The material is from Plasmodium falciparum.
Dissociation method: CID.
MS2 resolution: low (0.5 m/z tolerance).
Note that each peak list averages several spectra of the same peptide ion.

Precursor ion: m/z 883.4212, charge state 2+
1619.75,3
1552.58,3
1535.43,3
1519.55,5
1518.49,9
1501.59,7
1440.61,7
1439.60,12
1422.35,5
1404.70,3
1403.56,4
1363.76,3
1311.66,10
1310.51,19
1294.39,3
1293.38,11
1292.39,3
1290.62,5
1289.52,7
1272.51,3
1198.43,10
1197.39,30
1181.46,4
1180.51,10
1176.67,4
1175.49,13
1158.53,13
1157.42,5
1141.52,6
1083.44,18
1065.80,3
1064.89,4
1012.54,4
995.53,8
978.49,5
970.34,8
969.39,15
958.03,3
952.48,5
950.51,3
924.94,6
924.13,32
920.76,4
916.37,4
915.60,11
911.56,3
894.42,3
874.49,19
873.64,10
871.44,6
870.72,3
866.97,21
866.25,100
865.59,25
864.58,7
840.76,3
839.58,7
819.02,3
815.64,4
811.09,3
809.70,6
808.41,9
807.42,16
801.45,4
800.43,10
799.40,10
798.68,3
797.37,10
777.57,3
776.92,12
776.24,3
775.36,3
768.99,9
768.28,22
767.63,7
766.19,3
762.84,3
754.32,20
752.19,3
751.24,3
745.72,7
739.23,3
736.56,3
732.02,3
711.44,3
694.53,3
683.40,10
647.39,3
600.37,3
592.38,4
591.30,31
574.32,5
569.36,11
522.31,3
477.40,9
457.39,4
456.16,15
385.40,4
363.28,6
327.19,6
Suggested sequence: NVLEINNNTYNNDTK
Chance of being right: 99%
Molecular formula: C73H116N22O29
Intensity explained: 42%
Bonds covered: 12 of 14
Protein match: Apurinic-apyrimidinic endonuclease 1 (APN1, Q8IE02)
Taxon: Plasmodium falciparum
Peak assignments: {"591.30": "y5", "1197.39": "y10", "754.32": "y6", "874.49": "parent-H2O 2+", "1310.51": "y11", "1083.44": "y9", "969.39": "y8", "456.16": "b4", "1158.53": "b10-NH3", "1175.49": "b10", "1439.60": "y12", "776.92": "y13 2+", "569.36": "b5", "683.40": "b6", "797.37": "b7", "1198.43": "y10 isotope", "1311.66": "y11 isotope", "1180.51": "y10-NH3", "995.53": "b9-NH3", "970.34": "y8 isotope", "1440.61": "y12 isotope", "1289.52": "b11", "1501.59": "b13-NH3", "327.19": "b3", "363.28": "y3", "1290.62": "b11 isotope", "1012.54": "b9", "1403.56": "b12", "1181.46": "y10-NH3 isotope", "1176.67": "b10 isotope", "592.38": "y5 isotope", "1619.75": "b14", "894.42": "b8-NH3", "1404.70": "b12 isotope", "911.56": "b8", "1272.51": "b11-NH3"}